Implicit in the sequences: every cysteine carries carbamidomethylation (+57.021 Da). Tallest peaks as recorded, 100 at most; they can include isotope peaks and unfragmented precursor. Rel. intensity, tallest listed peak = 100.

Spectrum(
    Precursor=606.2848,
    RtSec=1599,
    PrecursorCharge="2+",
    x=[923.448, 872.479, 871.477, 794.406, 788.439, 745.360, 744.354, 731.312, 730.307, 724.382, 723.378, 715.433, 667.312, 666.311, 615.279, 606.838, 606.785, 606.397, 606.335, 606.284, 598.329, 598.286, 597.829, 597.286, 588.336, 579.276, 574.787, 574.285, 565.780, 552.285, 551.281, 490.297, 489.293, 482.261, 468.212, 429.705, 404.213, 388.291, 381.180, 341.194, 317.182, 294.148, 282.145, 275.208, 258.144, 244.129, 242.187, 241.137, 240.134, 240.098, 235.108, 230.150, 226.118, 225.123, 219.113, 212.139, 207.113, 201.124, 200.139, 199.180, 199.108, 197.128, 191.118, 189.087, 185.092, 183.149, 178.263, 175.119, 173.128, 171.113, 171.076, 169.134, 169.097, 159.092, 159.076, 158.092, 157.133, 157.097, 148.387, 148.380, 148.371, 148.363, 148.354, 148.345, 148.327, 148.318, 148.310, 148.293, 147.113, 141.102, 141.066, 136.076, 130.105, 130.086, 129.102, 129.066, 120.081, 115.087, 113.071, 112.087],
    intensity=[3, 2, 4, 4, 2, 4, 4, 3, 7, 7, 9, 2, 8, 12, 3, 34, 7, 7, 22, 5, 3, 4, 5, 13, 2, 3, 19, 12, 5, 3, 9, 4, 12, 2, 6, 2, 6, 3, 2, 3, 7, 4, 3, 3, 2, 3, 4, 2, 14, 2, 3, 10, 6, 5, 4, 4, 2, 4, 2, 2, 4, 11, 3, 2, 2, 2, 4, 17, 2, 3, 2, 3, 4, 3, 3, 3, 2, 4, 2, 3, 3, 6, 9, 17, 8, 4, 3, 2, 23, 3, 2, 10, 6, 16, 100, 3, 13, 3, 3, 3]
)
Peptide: (-17.03)-QLEKDFSSM(+15.99)K
P(correct): 0.99
Elemental formula: C52H82N12O19S | Calculated mass: 1210.5540 Da | Error: +0.9 ppm | Matched intensity: 46% | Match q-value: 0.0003 | Protein's organism: Homo sapiens
Peak labels:
y1-H2O: 129.102
y1: 147.113
y1-NH3: 130.086
F immonium: 120.081
b5: 597.286
precursor-CH4SO^2+: 574.285
y6-CH4SO: 666.311
a2: 197.128
y2-CH4SO: 230.150
y5-CH4SO: 551.281
y6-CH4SO isotope: 667.312
y6: 730.307
y3-CH4SO: 317.182
y1-H2O isotope: 130.105
y4-CH4SO: 404.213
y4: 468.212
b2: 225.123
precursor^2+: 606.284
y2: 294.148
b6: 744.354
y7-CH4SO: 794.406
b5 isotope: 598.286
y5-CH4SO isotope: 552.285
b5-H2O: 579.276
y6 isotope: 731.312
y8-CH4SO: 923.448
y5: 615.279
b4: 482.261
b2-H2O: 207.113
y3: 381.180
y7^2+: 429.705

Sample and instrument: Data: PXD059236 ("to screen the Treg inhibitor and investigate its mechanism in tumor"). Sampled organism(s): Homo sapiens. Sample details: strain: HEK293T expressing RUNX1-Clu-Myc; genotype: overexpression of RUNX1-Clu-Myc; treatment: MG132 then Lanatoside C; dose: MG132 5 µM; time: MG132 1 h, then Lanatoside C 6 h. Digested with trypsin. Fragment spectra were generated by HCD and measured on Orbitrap Fusion Lumos.